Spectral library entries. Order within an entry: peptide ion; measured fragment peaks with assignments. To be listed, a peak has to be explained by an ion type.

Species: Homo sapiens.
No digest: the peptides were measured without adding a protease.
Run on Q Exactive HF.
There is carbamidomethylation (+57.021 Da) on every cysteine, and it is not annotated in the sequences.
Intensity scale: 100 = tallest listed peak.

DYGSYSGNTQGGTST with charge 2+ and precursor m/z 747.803
251.103,"100" a2
279.098,"50" b2
207.098,"43" y2
189.088,"42" y2-H2O
136.076,"37" Imm-Y
405.141,"31" b4-H2O
336.119,"29" b3
423.152,"25" b4
120.066,"19" y1
568.205,"13" b5-H2O
395.156,"10" a4
216.098,"10" int(NT)
404.178,"10" y5-H2O
360.152,"7" int(SGNT)
891.374,"7" y10-H2O
532.235,"6" y6-H2O
550.250,"5" y6
673.247,"5" b6
198.088,"5" int(NT-H2O)
1055.409,"4" b10-H2O
586.217,"4" b5
308.125,"4" a3
558.220,"3" a5
221.093,"3" int(YG)
655.238,"3" b6-H2O
927.347,"3" b9-H2O
945.359,"3" b9
P(correct): 99%

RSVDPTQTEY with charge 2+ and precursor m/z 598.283
458.236,"100" b4
867.431,"97" b8-H2O
784.395,"75" b7
656.337,"62" b6
638.324,"57" b6-H2O
182.082,"48" y1
1014.488,"46" b9
885.442,"43" b8
136.076,"42" Imm-Y
293.114,"37" y2-H2O
231.098,"35" int(TE)
84.045,"24" Imm-E-H2O
102.056,"20" Imm-E
203.103,"17" int(TE-CO)
443.225,"15" b8²⁺
986.489,"15" a9
857.445,"14" a8
756.400,"11" a7
383.697,"10" b7-H2O²⁺
498.742,"9" b9-H2O²⁺
213.088,"8" int(DP)
555.290,"7" b5
343.210,"6" b3
185.093,"6" int(DP-CO)
P(correct): 99%

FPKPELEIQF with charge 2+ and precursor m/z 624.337
841.446,"100" b7
120.081,"63" Imm-F
954.532,"58" b8
276.135,"49" y2-H2O
277.119,"22" y2-NH3
166.087,"21" y1
101.072,"18" Imm-Q
712.402,"11" b6
102.055,"10" Imm-E
469.230,"10" int(PELE)
1082.588,"9" b9
294.145,"7" y2
373.225,"7" b3
217.134,"6" a2
348.193,"6" b6-NH3²⁺
823.431,"6" b7-H2O
340.186,"5" int(PEL)
477.768,"5" b8²⁺
P(correct): 99%

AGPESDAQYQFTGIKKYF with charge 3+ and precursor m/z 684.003
1921.930,"100" y16
1696.841,"50" y14 isotope
1695.838,"32" y14
1825.881,"22" y15 isotope
1824.878,"18" y15
1003.560,"15" y8
227.103,"12" int(PE)
628.257,"10" b7
1608.802,"10" y13
199.108,"9" int(PE-CO)
292.130,"8" int(QY)
856.496,"8" y7
755.443,"8" y6
457.244,"6" y3
585.339,"5" y4
1405.715,"5" y11-NH3
166.086,"5" y1
284.125,"5" int(GPE)
155.082,"5" int(GP)
747.392,"4" y12²⁺
329.150,"4" y2
429.161,"4" int(PESD)
257.198,"3" int(KK)
1806.870,"3" y15-H2O
1131.611,"3" y9
226.119,"2" b3
838.489,"2" y7-H2O
427.302,"2" int(GIKK)
314.134,"2" int(PES)
1678.812,"2" y14-NH3
P(correct): 99%

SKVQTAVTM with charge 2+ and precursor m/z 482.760
150.059,"100" y1
251.106,"80" y2
72.082,"61" Imm-V
84.081,"35" Imm-K-NH3
74.061,"32" Imm-T
104.054,"31" Imm-M
84.045,"22" Imm-Q-NH3
216.135,"13" b2
714.418,"12" b7
P(correct): 95%

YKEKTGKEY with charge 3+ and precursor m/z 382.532
136.076,"100" Imm-Y
982.518,"52" y8
1145.582,"49" precursor
964.510,"18" b8
84.081,"17" Imm-K-NH3
496.239,"15" y4
836.420,"12" y7-H2O
182.081,"11" y1
597.288,"8" y5
293.113,"7" y2-H2O
416.214,"5" int(EKTG)
725.383,"5" y6
84.045,"4" Imm-E-H2O
854.429,"4" y7
292.165,"4" b2
427.715,"4" y7²⁺
474.250,"3" b8-NH3²⁺
P(correct): 99%